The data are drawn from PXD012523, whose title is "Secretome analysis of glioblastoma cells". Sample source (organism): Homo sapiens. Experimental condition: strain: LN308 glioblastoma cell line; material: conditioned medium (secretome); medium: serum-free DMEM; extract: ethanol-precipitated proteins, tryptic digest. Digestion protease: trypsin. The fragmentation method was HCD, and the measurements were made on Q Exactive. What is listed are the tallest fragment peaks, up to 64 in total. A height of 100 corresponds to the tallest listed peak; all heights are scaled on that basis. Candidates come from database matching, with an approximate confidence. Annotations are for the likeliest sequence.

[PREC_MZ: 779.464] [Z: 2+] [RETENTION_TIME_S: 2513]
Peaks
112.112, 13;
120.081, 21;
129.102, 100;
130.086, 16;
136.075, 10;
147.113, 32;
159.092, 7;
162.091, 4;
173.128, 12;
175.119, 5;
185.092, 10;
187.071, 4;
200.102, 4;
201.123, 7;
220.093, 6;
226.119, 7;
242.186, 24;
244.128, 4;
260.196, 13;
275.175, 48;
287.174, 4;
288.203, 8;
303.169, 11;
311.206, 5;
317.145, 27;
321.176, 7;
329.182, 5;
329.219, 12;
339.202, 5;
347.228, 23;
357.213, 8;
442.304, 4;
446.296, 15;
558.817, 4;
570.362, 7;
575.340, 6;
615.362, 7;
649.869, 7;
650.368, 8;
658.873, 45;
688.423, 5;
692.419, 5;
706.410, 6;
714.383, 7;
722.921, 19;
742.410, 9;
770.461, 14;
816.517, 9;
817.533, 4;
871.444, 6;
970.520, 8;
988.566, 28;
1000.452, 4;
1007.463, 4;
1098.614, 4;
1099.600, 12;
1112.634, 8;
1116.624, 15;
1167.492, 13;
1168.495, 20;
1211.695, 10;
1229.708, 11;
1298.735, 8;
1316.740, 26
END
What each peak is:
y1-H2O: 129.10
y1-NH3: 130.09
y1: 147.11
int SL-CO: 173.13
int SL: 201.12
b2: 242.19
int DK: 244.13
y2: 260.20
b3-H2O: 311.21
int SLQ: 329.18
b3: 329.22
y3: 347.23
int DKL: 357.21
b4: 442.30
y4: 446.30
y10++: 558.82
b5: 570.36
y5: 575.34
y11++: 615.36
b12++: 649.87
b12++ 13C: 650.37
y12++: 658.87
y6: 688.42
b13++: 706.41
y13++: 722.92
b7: 742.41
p-H2O++: 770.46
y7: 816.52
y9: 988.57
y10-H2O: 1098.61
y10-NH3: 1099.60
b10: 1112.63
y10: 1116.62
b11: 1211.70
y11: 1229.71
b12: 1298.74
y12: 1316.74
Rank 1: LKSLQGDKLEVSLK [0.99]
Chemical formula: C69H124N18O22 | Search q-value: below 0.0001 | Species: Homo sapiens | Precursor neutral mass: 1556.913 Da | Residues the ladder does not order: G6-D7